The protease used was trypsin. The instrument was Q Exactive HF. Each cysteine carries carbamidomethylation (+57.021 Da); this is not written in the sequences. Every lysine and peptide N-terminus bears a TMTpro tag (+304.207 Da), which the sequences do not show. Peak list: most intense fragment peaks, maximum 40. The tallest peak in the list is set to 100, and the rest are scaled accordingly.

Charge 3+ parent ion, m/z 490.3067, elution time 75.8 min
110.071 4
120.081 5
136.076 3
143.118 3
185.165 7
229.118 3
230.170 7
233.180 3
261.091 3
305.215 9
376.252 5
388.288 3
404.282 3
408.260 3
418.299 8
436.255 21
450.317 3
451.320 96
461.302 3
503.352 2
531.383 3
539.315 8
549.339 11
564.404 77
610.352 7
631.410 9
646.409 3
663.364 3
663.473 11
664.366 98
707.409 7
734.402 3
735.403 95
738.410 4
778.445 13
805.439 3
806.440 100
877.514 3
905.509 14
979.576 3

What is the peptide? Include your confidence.
MLDAAVIK
Probability correct: 99%
Also possible: n/a

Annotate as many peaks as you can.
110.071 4 none
120.081 5 none
136.076 3 none
143.118 3 none
185.165 7 none
229.118 3 int. LD
230.170 7 none
233.180 3 none
261.091 3 none
305.215 9 tag ion
376.252 5 none
388.288 3 none
404.282 3 none
408.260 3 a1
418.299 8 none
436.255 21 b1
450.317 3 none
451.320 96 y1
461.302 3 none
503.352 2 none
531.383 3 none
539.315 8 none
549.339 11 b2
564.404 77 y2
610.352 7 none
631.410 9 none
646.409 3 none
663.364 3 none
663.473 11 y3
664.366 98 b3
707.409 7 a4
734.402 3 none
735.403 95 b4
738.410 4 none
778.445 13 a5
805.439 3 none
806.440 100 b5
877.514 3 a6
905.509 14 b6
979.576 3 none

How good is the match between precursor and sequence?
A theoretical m/z of 490.3066 puts the error at +0.2 ppm.

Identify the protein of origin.
Arsenite-resistance protein 2 (Srrt, A0A8I6AM26), residues 249 to 256; number of other genes with the same peptide: 1.

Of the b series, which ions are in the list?
b1, b2, b3, b4, b5 and b6.